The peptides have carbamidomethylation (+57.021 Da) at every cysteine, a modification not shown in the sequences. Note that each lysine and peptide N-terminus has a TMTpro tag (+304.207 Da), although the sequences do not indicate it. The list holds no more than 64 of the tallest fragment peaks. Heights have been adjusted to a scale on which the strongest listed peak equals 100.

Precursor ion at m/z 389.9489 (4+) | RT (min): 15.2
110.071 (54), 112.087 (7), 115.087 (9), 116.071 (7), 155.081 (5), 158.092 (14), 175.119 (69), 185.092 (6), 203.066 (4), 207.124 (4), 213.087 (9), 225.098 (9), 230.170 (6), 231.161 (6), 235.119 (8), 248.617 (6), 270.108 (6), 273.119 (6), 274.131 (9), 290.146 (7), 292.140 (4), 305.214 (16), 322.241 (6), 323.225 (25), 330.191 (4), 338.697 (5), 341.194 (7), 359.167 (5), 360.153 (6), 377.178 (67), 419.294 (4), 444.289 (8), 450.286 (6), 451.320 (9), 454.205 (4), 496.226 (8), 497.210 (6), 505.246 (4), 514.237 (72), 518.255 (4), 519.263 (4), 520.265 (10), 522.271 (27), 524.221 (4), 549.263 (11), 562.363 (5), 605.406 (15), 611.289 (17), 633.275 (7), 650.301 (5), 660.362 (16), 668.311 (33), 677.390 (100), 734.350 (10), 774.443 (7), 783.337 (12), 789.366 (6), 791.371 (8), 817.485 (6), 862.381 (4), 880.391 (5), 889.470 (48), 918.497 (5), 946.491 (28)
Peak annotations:
175.119	y1 +R
290.146	y2 +D
377.178	y3 +S
514.237	y4 +H
611.289	y5 +P
668.311	y6 +G
783.337	y7 +D
880.391	y8 +P
231.161	b1 2+ +R
562.363	b2 +T
677.390	b3 +D
774.443	b4 +P
889.470	b5 +D
946.491	b6 +G
522.271	b7 2+ +P
158.092	y1-NH3
273.119	y2-NH3
359.167	y3-H2O
360.153	y3-NH3
496.226	y4-H2O
497.210	y4-NH3
248.617	y4-H2O 2+
650.301	y6-H2O
862.381	y8-H2O
660.362	b3-NH3
330.191	b3-H2O 2+
918.497	a6
155.081	int. GP
185.092	int. DP-CO
203.066	int. SD
207.124	int. PH-CO
213.087	int. DP
225.098	int. HS
235.119	int. PH
270.108	int. PDG
292.140	int. GPH
110.071	imm H
112.087	imm R-NH3
305.214	intact tag
Interpretation: RTDPDGPHSDR
P(correct): 0.99
PTMs: only the fixed ones
Formula: C57[13C]7H102N20[15N]2O23
Theoretical neutral mass: 1555.7664 Da
Mass error: +0.1 ppm
Bonds covered: 10 of 10
Source protein: Dipeptidyl peptidase 8 (Dpp8, Q80YA7)
Location: 82-92
Organism: Mus musculus
Residues the ladder does not order: none

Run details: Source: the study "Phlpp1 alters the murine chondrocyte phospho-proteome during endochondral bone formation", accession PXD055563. Sample from Mus musculus. The sample: material: chondrocytes; extract: total protein (unenriched); fraction: 09. Digestion protease: trypsin. Recorded on Orbitrap Fusion Lumos.